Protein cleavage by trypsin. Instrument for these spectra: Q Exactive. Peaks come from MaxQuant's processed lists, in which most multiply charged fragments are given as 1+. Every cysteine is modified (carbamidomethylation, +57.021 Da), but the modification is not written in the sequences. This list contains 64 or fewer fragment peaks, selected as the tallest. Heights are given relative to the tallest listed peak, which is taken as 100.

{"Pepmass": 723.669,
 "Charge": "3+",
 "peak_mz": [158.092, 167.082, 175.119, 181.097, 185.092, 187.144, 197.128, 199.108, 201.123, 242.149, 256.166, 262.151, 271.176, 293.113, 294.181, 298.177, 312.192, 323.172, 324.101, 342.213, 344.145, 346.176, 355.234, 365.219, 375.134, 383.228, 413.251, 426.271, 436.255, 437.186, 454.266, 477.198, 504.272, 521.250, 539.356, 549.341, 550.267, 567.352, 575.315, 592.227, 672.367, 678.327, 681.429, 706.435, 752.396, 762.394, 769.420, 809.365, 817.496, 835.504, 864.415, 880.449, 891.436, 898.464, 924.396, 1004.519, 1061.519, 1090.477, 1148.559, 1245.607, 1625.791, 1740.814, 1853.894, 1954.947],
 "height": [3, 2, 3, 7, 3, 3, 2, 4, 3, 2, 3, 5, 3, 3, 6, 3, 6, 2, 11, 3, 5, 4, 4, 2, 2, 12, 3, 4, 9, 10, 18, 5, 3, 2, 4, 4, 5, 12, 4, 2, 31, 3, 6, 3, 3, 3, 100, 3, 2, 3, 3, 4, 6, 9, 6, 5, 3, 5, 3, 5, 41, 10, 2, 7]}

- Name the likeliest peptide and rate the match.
    YCILQMDPSYEPPALESR [99%]

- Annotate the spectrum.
  y1-NH3 (158.092), int. PS-H2O (167.082), y1 (175.119), int. PS (185.092), int. LQ (242.149), y2 (262.151), int. YE (293.113), b2 (324.101), int. ILQ (355.234), int. QMD (375.134), b3 (437.186), int. PSYE (477.198), y4 (504.272), b4 (550.267), y5 (575.315), y6 (672.367), b5 (678.327), y7-NH3 (752.396), y7 (769.420), b6 (809.365), y8-H2O (880.449), y8 (898.464), b7 (924.396), y9 (1061.519), b9-H2O (1090.477), y10 (1148.559), y11 (1245.607)

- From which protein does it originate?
  Bifunctional purine biosynthesis protein ATIC (NEMVEDRAFT_v1g170139, A7SFU6), residues 365 to 382.

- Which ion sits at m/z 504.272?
  That peak, m/z 504.272, is y4: the last 4 residues (LESR), charge 1+.

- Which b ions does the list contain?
  b2, b3, b4, b5, b6 and b7.

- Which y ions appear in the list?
  y1, y2, y4, y5, y6, y7, y8, y9, y10 and y11.